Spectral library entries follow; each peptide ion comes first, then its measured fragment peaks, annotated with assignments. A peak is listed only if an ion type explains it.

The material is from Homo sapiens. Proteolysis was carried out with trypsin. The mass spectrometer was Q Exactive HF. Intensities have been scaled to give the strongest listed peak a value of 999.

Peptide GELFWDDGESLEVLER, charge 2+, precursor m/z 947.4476
120.081 (318) [imm F] 159.076 (111) [a2]
159.092 (278) [imm W] 175.119 (271) [y1]
187.072 (561) [b2] 272.160 (127) [a3]
282.145 (46) [b3-H2O] 300.155 (834) [b3]
304.162 (96) [y2] 306.160 (128) [int. FW-CO]
334.156 (136) [int. FW] 417.245 (244) [y3]
419.229 (144) [a4] 447.225 (40) [b4]
516.313 (261) [y4] 633.302 (80) [b5]
645.357 (200) [y5] 758.441 (139) [y6]
845.472 (414) [y7] 974.516 (96) [y8]
1031.537 (682) [y9] 1146.564 (495) [y10]
1261.590 (999) [y11] 1429.656 (74) [y12-H2O]
1447.670 (699) [y12] 1594.739 (106) [y13]
Confidence in the match: 99%

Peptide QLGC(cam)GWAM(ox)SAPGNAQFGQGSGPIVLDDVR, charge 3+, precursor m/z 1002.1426
120.081 (113) [imm F] 175.119 (228) [y1]
186.088 (102) [int. NA] 225.124 (85) [b2-NH3]
269.125 (206) [int. PGN] 274.188 (999) [y2]
299.172 (171) [b3] 340.162 (220) [int. APGN]
389.215 (215) [y3] 442.176 (117) [b4-NH3]
468.220 (313) [int. PGNAQ] 499.198 (344) [b5-NH3]
504.243 (198) [y4] 615.288 (144) [int. PGNAQF]
617.326 (566) [y5] 685.278 (706) [b6-NH3]
716.394 (352) [y6] 756.314 (696) [b7-NH3]
903.351 (187) [b8-NH3] 926.533 (378) [y8]
955.481 (118) [y19-NH3²⁺] 963.989 (321) [y19²⁺]
983.552 (553) [y9] 1070.588 (313) [y10]
1127.606 (704) [y11] 1312.689 (432) [y13]
1459.762 (226) [y14]
Confidence in the match: 99%